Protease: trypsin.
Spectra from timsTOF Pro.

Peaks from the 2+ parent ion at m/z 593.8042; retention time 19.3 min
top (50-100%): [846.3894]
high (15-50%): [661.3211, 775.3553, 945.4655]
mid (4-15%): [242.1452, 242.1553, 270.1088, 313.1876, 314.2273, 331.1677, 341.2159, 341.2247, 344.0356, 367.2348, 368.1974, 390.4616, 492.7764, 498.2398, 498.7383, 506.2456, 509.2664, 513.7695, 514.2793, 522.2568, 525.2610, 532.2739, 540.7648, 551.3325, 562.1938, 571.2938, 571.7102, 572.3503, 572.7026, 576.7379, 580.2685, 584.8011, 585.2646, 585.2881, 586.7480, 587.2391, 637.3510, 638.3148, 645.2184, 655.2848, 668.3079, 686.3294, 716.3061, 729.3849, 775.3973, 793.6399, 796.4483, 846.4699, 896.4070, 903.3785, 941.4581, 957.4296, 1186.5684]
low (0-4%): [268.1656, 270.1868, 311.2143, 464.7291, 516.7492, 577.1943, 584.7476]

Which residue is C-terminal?
Arginine, written R.

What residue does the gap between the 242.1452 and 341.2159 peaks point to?
A difference of 99.0707 is observed; it matches valine (V), residue mass 99.0684.

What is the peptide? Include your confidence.
AGLVANEEQ(deam)VR
Confidence: 95%
Close rivals: n/a

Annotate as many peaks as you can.
ion	m/z
b3	242.15
y5^2	331.17
b4	341.22
y8-NH3^2	464.73
b6-NH3	509.27
y4	532.27
precursor-H2O^2	584.80
precursor-NH3^2	585.29
b7-NH3	638.31
y5	661.32
y6	775.36
y7	846.39
b9-NH3	896.41
y8	945.47